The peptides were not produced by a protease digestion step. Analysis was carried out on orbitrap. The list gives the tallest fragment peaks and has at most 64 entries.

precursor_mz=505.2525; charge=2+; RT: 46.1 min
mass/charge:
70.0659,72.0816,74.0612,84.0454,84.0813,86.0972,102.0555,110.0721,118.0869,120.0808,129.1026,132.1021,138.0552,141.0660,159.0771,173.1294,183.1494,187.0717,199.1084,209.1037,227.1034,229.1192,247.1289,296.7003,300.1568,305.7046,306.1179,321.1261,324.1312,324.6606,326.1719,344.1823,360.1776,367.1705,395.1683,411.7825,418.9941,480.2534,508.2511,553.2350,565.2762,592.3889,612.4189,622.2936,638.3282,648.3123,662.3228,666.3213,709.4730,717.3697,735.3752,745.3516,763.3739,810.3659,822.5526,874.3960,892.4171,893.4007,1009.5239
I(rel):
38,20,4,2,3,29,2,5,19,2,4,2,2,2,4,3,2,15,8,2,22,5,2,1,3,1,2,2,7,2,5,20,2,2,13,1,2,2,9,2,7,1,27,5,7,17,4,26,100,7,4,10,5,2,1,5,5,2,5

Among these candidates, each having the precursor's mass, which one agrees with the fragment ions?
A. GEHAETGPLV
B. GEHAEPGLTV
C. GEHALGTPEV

Final answer: C, GEHALGTPEV. In terms of matched b and y ions, the counts are 5 for A, 5 for B and 11 for C.

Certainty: 99%
Ion assignments: 118.0869 [y1], 247.1289 [y2], 344.1823 [y3], 187.0717 [b2], 324.1312 [b3], 395.1683 [b4], 508.2511 [b5], 565.2762 [b6], 666.3213 [b7], 763.3739 [b8], 892.4171 [b9], 229.1192 [y2-H2O], 326.1719 [y3-H2O], 306.1179 [b3-H2O], 648.3123 [b7-H2O], 324.6606 [b7-H2O++], 159.0771 [a2], 367.1705 [a4], 638.3282 [a7], 735.3752 [a8], 199.1084 [int. TP], 209.1037 [int. HA], 227.1034 [int. PE], 70.0659 [imm(P)], 72.0816 [imm(V)], 74.0612 [imm(T)], 84.0454 [imm(E-H2O)], 86.0972 [imm(L/I)], 102.0555 [imm(E)], 110.0721 [imm(H)]
Likely also present: GELPPIRKV, charge 2, m/z 504.82; its peaks: 300.1568 [b3], 612.4189 [y5], 709.4730 [y6], 822.5526 [y7]